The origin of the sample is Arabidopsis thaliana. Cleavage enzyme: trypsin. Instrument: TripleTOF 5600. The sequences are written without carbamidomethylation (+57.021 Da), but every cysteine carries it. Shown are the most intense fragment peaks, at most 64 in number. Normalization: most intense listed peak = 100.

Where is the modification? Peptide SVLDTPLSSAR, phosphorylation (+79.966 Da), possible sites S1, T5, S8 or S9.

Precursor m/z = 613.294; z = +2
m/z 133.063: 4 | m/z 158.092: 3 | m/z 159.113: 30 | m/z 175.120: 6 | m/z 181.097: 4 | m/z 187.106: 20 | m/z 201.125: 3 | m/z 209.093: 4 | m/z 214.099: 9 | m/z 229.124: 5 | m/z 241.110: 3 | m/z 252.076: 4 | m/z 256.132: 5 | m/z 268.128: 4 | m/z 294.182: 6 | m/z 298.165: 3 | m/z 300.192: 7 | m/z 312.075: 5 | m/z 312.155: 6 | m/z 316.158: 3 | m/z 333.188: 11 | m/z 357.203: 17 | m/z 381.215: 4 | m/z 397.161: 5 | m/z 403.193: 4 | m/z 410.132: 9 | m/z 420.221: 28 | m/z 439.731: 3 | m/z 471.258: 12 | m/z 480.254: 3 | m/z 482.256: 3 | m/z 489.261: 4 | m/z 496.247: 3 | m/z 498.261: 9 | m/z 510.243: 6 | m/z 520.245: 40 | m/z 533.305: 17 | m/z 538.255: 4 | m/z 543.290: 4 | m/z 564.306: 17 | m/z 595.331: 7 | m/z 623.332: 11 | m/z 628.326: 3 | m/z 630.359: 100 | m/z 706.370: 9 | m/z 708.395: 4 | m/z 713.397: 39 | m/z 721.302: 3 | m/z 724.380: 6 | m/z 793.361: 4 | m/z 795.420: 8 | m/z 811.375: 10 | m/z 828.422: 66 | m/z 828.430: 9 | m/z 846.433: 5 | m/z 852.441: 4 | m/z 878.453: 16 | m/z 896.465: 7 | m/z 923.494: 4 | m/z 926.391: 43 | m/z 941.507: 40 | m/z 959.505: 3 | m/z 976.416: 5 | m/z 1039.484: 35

T5 is the site: SVLDT[+79.9663]PLSSAR. Ion(s) y4 at 420.221, y5 at 533.305 and y6 at 630.359: match for T5, no match for S8. With the modification on T5 there is a fit to y9++ at 520.245, y8 at 926.391 and y9 at 1039.484; with it on S1 there is not. It is T5, and not S9, that fits y4 at 420.221, y5 at 533.305 and y6 at 630.359.

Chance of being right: 99%
Peak assignments: {"y1-NH3": 158.092, "a2": 159.113, "y1": 175.120, "b2": 187.106, "internal LS": 201.125, "b3": 300.192, "y3-NH3": 316.158, "y3": 333.188, "y7-H3PO4++": 357.203, "y4-NH3": 403.193, "internal LDT[+79.9663]": 410.132, "y4": 420.221, "y9-H3PO4++": 471.258, "b5-H3PO4": 498.261, "y9++": 520.245, "y5": 533.305, "p-H3PO4++": 564.306, "y6": 630.359, "b7-H3PO4": 708.395, "y7-H3PO4": 713.397, "y7-H2O": 793.361, "b8-H3PO4": 795.420, "y7": 811.375, "y8-H3PO4": 828.422, "y8": 926.391, "y9-H3PO4": 941.507, "y9": 1039.484}